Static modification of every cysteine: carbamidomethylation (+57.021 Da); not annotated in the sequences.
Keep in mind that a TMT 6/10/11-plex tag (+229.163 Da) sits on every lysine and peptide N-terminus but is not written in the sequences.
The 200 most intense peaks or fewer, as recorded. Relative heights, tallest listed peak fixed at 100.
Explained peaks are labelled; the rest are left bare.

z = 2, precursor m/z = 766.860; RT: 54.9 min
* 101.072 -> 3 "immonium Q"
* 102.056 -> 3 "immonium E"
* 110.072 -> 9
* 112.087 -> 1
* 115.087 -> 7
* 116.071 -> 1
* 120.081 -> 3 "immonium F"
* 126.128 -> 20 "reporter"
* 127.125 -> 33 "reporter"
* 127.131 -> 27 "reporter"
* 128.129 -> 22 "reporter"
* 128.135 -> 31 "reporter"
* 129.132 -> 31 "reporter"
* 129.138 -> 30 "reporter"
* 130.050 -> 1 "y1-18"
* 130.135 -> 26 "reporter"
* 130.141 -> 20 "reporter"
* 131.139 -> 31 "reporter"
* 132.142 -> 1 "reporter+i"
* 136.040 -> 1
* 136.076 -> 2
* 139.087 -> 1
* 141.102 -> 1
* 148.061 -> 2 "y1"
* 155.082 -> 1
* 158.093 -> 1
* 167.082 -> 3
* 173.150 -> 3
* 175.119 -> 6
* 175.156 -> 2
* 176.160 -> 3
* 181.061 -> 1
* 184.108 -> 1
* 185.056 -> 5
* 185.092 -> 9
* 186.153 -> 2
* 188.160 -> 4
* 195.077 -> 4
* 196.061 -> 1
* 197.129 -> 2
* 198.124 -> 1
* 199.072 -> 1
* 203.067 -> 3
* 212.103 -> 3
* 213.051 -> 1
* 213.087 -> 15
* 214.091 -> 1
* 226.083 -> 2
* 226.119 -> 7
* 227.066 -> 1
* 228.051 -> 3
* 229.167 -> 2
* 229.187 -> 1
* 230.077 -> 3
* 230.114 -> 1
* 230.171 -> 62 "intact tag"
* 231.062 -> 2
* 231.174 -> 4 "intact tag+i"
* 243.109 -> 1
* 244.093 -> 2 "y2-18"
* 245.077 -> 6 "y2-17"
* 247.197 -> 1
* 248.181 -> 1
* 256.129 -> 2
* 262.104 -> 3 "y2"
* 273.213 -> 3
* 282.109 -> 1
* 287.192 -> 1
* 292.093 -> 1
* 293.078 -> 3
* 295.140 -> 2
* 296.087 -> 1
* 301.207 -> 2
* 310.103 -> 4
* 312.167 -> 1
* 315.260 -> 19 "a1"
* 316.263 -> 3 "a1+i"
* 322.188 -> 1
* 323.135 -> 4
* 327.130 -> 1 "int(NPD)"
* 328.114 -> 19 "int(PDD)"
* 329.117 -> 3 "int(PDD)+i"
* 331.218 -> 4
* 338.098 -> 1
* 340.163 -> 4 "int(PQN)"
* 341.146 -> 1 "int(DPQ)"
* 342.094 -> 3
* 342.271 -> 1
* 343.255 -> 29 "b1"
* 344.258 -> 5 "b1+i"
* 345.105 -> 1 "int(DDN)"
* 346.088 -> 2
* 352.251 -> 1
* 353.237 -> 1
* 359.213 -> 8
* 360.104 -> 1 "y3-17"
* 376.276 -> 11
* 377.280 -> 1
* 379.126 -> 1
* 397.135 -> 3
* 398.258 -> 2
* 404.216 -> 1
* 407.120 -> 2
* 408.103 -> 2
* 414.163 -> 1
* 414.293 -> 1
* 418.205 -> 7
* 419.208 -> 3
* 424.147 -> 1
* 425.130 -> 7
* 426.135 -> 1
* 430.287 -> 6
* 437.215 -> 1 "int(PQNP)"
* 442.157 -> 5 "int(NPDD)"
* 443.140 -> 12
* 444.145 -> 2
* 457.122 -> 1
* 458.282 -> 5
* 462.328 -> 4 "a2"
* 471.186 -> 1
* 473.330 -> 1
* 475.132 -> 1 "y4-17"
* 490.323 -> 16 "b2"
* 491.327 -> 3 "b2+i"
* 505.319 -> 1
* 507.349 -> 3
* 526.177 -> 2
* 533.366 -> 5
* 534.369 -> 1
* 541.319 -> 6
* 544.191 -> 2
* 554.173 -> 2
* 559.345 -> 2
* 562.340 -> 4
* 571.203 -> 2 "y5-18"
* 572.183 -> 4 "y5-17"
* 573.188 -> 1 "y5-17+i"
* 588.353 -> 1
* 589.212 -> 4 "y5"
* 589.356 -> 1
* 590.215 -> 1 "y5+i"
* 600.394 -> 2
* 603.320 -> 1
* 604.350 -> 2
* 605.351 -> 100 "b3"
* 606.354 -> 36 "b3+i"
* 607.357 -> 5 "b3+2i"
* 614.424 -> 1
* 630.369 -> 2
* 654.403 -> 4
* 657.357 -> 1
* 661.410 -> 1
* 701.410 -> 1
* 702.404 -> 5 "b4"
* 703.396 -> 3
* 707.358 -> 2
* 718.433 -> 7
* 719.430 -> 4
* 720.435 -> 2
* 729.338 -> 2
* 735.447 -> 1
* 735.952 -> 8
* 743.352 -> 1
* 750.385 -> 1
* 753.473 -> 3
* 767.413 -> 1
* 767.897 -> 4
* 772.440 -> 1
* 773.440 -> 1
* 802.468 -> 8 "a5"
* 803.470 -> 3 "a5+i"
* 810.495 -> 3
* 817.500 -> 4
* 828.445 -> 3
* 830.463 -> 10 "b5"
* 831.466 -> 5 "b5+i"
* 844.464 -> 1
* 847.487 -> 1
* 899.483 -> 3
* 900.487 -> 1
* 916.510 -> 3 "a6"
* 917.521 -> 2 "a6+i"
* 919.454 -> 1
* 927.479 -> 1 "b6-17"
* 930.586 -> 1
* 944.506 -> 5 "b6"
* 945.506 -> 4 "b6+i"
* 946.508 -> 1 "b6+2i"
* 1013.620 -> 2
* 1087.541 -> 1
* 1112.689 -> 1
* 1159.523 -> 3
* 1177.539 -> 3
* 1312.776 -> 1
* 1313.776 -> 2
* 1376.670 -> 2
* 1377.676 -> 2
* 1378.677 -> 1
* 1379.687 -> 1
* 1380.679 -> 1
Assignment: IFDPQNPDDNE, 99%
Elemental formula: C63[13C]4H98N15[15N]O25; Matched intensity: 65%; Bond coverage: 8 of 10; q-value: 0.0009; From protein: Crk-like protein (Crkl, P47941); Position in protein: 293-303; Neutral mass: 1531.705 Da

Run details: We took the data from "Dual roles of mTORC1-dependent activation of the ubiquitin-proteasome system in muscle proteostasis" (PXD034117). Sample from Mus musculus. Sample conditions: material: skeletal muscle. Digest: trypsin. The data come from Q Exactive HF.